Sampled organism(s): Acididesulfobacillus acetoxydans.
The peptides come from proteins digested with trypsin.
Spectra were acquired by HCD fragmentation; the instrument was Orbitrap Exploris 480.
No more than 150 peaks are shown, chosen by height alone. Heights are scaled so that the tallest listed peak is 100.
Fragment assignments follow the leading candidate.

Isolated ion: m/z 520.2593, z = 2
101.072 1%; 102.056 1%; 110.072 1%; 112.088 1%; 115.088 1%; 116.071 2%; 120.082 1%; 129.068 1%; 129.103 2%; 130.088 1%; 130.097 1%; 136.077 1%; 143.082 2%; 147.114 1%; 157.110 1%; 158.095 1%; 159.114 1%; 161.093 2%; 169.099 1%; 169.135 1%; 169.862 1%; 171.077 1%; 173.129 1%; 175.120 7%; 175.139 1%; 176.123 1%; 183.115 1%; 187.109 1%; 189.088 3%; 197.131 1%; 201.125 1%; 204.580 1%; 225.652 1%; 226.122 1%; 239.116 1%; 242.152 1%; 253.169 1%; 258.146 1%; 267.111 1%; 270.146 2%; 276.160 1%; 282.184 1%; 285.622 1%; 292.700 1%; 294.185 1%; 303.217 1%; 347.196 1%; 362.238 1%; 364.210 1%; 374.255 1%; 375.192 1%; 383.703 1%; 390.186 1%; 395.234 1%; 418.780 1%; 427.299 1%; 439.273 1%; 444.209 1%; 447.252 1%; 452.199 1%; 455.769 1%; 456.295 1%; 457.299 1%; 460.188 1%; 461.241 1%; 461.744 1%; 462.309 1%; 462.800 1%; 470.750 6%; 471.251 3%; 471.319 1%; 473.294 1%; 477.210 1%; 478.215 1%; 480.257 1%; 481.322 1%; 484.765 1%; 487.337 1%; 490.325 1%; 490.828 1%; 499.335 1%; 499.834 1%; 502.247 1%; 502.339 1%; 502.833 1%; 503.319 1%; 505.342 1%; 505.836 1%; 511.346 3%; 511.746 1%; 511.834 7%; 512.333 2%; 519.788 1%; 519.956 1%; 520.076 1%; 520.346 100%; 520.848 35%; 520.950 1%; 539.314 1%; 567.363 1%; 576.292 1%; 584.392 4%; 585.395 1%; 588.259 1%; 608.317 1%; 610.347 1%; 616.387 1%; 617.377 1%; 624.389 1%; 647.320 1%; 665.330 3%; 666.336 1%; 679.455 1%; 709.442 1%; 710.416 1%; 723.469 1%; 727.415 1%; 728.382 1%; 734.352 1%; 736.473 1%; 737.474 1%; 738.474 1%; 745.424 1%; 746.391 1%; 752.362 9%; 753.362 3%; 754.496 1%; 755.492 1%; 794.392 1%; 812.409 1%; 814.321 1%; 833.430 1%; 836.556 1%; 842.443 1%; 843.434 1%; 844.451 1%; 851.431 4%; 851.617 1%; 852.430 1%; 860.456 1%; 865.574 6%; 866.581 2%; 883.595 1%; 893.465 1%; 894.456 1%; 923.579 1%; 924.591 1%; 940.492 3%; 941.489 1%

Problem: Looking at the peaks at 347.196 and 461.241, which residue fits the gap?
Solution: Here the gap is 114.045, a match for asparagine (N) with its residue mass of 114.043.

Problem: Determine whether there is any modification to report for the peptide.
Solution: No.

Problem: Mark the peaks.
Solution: E immonium 102.056 | F immonium 120.082 | y1-H2O 129.103 | y1-NH3 130.088 | y1 147.114 | a2 161.093 | b2-H2O 171.077 | b2 189.088 | y2-H2O 258.146 | b3-H2O 270.146 | y2 276.160 | y3 347.196 | b4 375.192 | y4-NH3 444.209 | y4 461.241 | parent-NH3^2 511.746 | y6-H2O 647.320 | y6 665.330 | y6+i 666.336 | y7-H2O 734.352 | y7 752.362 | y7+i 753.362 | y8 851.431 | y8+i 852.430

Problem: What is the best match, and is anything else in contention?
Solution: STVSGFNAEK (99%)

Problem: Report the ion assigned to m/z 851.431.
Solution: Peak at m/z 851.431, assigned y8: the last 8 residues (VSGFNAEK), charge 1+.

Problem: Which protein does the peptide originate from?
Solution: Lactose phosphotransferase system repressor (DEACI_2593, A0A8S0WGI8), residues 156 to 165.

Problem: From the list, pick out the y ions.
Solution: y1, y2, y3, y4, y6, y7 and y8.